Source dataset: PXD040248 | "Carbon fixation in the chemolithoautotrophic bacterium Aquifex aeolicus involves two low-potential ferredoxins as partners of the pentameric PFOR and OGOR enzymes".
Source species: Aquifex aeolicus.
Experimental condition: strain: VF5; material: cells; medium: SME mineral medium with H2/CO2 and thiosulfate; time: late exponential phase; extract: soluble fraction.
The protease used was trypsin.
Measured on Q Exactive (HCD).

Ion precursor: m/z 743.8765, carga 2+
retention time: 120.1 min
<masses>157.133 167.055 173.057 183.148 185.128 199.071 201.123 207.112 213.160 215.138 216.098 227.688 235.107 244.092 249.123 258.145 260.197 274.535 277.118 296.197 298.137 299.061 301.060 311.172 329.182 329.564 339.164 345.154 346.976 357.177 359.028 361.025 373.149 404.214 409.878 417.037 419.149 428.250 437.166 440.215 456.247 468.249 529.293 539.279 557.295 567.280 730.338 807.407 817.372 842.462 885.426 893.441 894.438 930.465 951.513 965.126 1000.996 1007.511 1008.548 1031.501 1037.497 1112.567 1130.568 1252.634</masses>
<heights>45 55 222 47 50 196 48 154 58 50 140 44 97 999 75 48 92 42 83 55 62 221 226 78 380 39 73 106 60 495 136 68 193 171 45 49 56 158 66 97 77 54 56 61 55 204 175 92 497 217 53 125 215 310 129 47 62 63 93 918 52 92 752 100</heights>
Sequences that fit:
  SFSDVSDVFKDIK: highly likely
Monoisotopic mass: 1485.7351 Da; Error: +2.2 ppm; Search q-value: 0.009; Taxon: Aquifex aeolicus; Neutral mass: 1485.738 Da
Marked peaks:
a2	207.112
b2	235.107
y2	260.197
b4	437.166
y8	951.513
y11	1252.634